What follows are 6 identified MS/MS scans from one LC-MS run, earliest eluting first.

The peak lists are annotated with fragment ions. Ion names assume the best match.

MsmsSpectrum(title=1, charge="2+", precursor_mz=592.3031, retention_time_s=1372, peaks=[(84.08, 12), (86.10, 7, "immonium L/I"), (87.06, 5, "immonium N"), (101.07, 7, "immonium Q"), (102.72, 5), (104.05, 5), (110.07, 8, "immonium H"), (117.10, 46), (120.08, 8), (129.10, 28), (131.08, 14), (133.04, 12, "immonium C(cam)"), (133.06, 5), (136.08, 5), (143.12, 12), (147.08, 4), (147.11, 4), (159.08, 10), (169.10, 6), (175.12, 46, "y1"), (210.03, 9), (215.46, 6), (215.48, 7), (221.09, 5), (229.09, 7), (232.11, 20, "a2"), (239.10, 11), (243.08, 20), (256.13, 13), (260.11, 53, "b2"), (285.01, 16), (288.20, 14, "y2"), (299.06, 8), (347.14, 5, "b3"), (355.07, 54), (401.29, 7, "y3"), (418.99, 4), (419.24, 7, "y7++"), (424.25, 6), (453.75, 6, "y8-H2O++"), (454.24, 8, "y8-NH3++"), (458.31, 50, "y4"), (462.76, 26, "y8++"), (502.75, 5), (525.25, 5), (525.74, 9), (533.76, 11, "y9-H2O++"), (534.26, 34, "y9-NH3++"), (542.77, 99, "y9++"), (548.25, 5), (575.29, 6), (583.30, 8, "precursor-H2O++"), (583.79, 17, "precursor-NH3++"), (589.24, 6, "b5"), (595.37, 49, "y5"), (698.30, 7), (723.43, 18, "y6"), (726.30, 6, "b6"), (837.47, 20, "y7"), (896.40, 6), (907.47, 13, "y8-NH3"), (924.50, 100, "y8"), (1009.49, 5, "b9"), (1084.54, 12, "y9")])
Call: VC[+57.0215]SNQHGLIR [firm]
Chemical formula: C48H82N18O15S; Mass error: -1.0 ppm; Intensity explained: 64%; Backbone bonds with an ion: 9 of 9; Organism: Ectocarpus siliculosus; Precursor neutral mass: 1182.592 Da

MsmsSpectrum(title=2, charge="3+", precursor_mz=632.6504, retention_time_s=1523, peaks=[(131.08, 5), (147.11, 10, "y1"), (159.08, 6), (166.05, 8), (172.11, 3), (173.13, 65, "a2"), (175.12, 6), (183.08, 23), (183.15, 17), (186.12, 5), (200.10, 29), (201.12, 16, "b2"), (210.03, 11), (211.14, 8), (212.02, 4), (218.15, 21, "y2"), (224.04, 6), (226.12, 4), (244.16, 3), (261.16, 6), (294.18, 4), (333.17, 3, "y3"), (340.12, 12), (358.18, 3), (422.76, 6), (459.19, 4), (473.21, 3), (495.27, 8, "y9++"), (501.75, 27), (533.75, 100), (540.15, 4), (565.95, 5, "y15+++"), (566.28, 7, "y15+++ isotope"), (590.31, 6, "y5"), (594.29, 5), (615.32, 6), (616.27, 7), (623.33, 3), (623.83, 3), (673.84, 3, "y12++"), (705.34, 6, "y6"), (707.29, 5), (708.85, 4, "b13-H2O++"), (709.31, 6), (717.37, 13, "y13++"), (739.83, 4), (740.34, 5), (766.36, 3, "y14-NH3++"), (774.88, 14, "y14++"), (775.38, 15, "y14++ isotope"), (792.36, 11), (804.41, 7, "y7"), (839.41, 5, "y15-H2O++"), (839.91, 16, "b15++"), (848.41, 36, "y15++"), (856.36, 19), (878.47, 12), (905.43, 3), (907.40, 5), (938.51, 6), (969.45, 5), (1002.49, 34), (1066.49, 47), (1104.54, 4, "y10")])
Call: SLFDSNKDGKVDKEDAK [firm]
Chemical formula: C80H130N22O31; Mass error: +1.1 ppm; Intensity explained: 35%; Backbone bonds with an ion: 12 of 16; Organism: Ectocarpus siliculosus; Precursor neutral mass: 1894.929 Da

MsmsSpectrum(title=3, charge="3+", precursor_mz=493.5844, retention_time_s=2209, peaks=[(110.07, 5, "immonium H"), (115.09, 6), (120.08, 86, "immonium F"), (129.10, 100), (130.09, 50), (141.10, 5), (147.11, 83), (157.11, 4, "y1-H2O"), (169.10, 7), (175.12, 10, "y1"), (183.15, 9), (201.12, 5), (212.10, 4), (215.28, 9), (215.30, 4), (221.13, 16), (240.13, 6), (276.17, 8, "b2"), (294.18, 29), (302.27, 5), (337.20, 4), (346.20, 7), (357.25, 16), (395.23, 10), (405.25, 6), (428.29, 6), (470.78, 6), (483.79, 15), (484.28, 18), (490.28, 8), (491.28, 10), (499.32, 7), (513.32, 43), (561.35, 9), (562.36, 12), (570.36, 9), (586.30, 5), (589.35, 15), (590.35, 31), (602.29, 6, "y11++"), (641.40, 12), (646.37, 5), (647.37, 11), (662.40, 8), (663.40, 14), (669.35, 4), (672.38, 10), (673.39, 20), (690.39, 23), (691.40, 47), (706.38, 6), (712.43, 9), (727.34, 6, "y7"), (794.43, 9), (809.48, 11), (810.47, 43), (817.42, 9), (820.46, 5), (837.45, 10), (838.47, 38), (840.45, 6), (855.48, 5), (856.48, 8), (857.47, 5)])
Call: FKTFDLGGHETAR [good]
Chemical formula: C66H99N19O20; Mass error: -0.0 ppm; Intensity explained: 12%; Backbone bonds with an ion: 3 of 12; Organism: Ectocarpus siliculosus; Precursor neutral mass: 1477.731 Da
Looks chimeric with: RLYGVTFK [z=2] - y1 147.11, y2 294.18, y3 395.23, b4 490.28, b5 589.35, b6 690.39

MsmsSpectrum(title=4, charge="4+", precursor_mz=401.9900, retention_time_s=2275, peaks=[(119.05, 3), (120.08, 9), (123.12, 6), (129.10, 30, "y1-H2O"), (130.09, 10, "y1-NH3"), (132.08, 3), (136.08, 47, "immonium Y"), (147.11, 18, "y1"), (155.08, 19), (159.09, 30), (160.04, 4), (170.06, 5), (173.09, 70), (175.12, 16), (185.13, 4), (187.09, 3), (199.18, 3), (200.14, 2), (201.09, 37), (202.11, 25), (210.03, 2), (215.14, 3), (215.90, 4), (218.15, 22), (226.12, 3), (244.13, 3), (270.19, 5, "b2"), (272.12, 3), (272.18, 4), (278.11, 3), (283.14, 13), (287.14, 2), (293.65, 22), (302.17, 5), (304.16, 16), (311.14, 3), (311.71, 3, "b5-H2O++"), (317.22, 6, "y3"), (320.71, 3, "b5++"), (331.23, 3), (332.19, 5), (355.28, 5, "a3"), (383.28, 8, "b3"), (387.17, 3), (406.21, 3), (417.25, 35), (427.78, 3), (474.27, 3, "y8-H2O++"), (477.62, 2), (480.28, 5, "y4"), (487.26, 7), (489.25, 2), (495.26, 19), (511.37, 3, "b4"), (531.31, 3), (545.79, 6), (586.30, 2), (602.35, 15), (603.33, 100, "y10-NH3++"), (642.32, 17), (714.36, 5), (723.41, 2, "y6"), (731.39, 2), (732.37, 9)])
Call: RLLKEEIDKYGIK [firm]
Chemical formula: C73H125N19O21; Mass error: +0.7 ppm; Intensity explained: 34%; Backbone bonds with an ion: 8 of 12; Organism: Ectocarpus siliculosus; Precursor neutral mass: 1603.931 Da

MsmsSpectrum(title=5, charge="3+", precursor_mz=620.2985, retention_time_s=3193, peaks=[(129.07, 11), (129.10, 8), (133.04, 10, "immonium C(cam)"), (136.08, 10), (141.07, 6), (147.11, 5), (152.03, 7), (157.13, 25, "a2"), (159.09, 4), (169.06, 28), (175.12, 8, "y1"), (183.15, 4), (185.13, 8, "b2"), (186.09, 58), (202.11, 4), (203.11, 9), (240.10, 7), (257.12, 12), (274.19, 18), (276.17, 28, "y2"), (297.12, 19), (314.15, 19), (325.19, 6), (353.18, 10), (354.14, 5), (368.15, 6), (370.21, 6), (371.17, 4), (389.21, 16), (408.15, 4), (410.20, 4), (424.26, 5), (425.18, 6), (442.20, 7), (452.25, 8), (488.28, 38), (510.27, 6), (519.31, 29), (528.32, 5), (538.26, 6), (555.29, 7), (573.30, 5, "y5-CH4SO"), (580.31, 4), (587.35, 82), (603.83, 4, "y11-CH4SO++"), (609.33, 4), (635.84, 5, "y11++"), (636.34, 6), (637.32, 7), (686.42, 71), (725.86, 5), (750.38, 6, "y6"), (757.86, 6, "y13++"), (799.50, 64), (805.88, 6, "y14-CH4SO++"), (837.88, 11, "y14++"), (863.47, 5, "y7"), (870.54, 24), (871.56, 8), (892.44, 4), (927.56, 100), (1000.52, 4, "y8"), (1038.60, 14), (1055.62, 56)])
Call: ALC[+57.0215]DEGNVHLIM[+15.9949]VDTR [good]
Chemical formula: C76H127N23O27S2; Mass error: +1.3 ppm; Intensity explained: 13%; Backbone bonds with an ion: 8 of 15; Organism: Ectocarpus siliculosus; Precursor neutral mass: 1857.874 Da
Looks chimeric with: GQQGALVVVDRV [z=2] - b2 186.09, y2 274.19, b3 314.15, b4 371.17, y3 389.21, b5 442.20, y4 488.28, b6 555.29, y5 587.35, y6 686.42, y7 799.50, y8 870.54, y9 927.56, y10 1055.62

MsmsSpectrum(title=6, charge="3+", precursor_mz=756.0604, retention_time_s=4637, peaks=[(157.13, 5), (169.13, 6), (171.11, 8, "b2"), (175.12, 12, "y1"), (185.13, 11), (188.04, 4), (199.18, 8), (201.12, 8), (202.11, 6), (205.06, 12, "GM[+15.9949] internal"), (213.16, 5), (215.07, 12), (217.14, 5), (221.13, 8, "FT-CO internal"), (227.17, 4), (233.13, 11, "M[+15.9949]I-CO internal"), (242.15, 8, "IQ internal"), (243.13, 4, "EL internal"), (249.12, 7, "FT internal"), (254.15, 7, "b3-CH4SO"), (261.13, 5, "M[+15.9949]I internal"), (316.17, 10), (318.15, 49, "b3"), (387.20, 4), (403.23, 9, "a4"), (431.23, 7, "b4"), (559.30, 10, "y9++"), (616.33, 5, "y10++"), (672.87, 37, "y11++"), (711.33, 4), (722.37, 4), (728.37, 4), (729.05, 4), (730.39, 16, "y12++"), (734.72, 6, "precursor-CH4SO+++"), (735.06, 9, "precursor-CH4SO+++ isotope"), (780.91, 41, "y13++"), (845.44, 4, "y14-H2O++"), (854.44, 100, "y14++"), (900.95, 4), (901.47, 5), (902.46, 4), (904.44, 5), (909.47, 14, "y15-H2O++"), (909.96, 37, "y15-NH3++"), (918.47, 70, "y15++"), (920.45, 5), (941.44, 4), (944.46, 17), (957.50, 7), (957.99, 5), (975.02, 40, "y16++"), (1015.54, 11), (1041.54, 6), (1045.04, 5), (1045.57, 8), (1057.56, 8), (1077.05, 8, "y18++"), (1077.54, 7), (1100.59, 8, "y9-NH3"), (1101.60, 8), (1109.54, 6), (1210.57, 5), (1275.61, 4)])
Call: LGM[+15.9949]IQFTDLNPELTAFQRR [firm]
Chemical formula: C100H160N28O30S; Mass error: +0.8 ppm; Intensity explained: 71%; Backbone bonds with an ion: 11 of 18; Organism: Ectocarpus siliculosus; Precursor neutral mass: 2265.159 Da

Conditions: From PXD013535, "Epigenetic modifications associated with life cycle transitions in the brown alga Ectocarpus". Taxonomy: Ectocarpus siliculosus. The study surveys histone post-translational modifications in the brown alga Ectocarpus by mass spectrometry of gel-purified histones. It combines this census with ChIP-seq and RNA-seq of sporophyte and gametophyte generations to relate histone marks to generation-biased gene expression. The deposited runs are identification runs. For digestion, trypsin was used. Measured on Q Exactive HF-X (HCD).